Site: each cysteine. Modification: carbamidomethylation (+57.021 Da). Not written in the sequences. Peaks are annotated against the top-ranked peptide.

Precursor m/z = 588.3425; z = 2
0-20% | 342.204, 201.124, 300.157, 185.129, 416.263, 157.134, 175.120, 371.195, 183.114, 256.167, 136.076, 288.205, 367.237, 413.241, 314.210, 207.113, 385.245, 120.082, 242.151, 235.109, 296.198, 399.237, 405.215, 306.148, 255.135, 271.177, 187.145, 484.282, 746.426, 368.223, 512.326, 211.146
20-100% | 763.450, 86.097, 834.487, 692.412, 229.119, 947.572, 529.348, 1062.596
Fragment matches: imm(L/I) = 86.10 | imm(Y) = 136.08 | internal LA-CO = 157.13 | y1 = 175.12 | internal LA = 185.13 | a2 = 201.12 | internal AY-CO = 207.11 | b2 = 229.12 | internal AY = 235.11 | internal LQ = 242.15 | internal LAA = 256.17 | y2-NH3 = 271.18 | y2 = 288.21 | internal DLA = 300.16 | internal AAY = 306.15 | a3 = 314.21 | b3 = 342.20 | internal DLAA = 371.20 | a4 = 385.25 | y3-NH3 = 399.24 | internal YLQ = 405.22 | b4 = 413.24 | y3 = 416.26 | b5 = 484.28 | y4-NH3 = 512.33 | y4 = 529.35 | y5 = 692.41 | y6-NH3 = 746.43 | y6 = 763.45 | y7 = 834.49 | y8 = 947.57 | y9 = 1062.60
Peptide: IDLAAYLQLR, 0.50; alternatively LDLAAYLQLR, 0.50
Observed mass: 1174.670 Da

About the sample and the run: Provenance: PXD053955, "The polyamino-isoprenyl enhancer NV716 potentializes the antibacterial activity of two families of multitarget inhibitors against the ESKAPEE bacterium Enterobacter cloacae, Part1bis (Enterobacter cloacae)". Sample from Enterobacter cloacae. Sample conditions: strain: ATCC 23355; material: cell lysate; extract: streptavidin enrichment of click-labelled proteins. The enzyme used for digestion was trypsin. Acquired on Q Exactive Plus. Fragments with a clear isotope pattern were recalculated as singly charged ions.